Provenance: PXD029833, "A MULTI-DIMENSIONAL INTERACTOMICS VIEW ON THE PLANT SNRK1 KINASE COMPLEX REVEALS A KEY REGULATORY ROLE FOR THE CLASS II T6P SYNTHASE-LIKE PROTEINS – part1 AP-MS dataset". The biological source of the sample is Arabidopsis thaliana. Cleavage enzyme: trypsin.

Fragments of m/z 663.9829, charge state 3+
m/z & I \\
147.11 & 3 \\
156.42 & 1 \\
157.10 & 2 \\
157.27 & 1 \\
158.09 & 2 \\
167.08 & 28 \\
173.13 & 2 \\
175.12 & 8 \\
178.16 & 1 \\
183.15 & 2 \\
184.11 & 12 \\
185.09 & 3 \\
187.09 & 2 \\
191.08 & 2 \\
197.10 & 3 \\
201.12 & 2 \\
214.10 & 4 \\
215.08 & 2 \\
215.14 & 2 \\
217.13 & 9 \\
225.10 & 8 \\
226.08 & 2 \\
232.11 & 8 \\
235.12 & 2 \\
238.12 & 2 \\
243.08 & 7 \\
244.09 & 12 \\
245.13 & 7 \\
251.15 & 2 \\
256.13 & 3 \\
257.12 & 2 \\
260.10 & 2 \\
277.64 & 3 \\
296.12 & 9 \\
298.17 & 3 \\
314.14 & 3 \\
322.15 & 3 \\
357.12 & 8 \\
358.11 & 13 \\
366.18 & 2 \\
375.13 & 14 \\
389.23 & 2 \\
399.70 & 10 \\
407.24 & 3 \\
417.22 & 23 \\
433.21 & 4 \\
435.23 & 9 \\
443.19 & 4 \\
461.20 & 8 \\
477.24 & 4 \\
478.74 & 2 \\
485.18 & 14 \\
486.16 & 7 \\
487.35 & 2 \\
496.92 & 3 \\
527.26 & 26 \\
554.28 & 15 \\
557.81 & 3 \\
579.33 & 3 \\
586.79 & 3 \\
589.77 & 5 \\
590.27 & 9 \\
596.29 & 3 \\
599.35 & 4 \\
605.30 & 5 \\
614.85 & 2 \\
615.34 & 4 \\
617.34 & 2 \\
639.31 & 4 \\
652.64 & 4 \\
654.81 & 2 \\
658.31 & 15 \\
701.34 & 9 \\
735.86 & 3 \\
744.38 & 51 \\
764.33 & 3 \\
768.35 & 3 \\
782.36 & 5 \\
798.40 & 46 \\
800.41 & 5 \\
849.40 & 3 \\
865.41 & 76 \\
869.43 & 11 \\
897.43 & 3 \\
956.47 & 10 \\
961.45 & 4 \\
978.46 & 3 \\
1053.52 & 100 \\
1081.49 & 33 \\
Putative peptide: QMDQPLSHPSAPFHGNAR (confident, 99%)
Molecular formula: C85H128N28O26S
Calculated mass: 1988.9275 Da
Mass error: -0.3 ppm
Share of listed intensity explained: 59%
Backbone bonds with an ion: 12 of 17
Neutral mass: 1988.927 Da
Ion assignments: 158.09 (y1-NH3) | 173.13 (int(LS-CO)) | 175.12 (y1) | 197.10 (int(SH-CO)) | 201.12 (int(LS)) | 225.10 (int(SH)) | 232.11 (a2) | 235.12 (int(HP)) | 238.12 (int(PSA-H2O)) | 243.08 (b2-NH3) | 244.09 (int(DQ)) | 256.13 (int(PSA)) | 260.10 (b2) | 277.64 (y5²⁺) | 357.12 (b3-H2O) | 358.11 (b3-NH3) | 375.13 (b3) | 399.70 (y7²⁺) | 417.22 (y4) | 435.23 (y8²⁺) | 478.74 (y9²⁺) | 485.18 (b4-H2O) | 486.16 (b4-NH3) | 527.26 (y10²⁺) | 554.28 (y5) | 586.79 (y11-H2O²⁺) | 639.31 (y12²⁺) | 658.31 (p-NH3³⁺) | 701.34 (y6) | 735.86 (y14-NH3²⁺) | 744.38 (y14²⁺) | 782.36 (b7-H2O) | 798.40 (y7) | 869.43 (y8) | 956.47 (y9) | 1053.52 (y10)
Further peaks fit a co-eluting peptide: FPSEPYQSQSR (2+, m/z 663.31): 245.13 (b2) | 461.20 (b4) | 477.24 (y4) | 605.30 (y5) | 865.41 (y7) | 1081.49 (y9)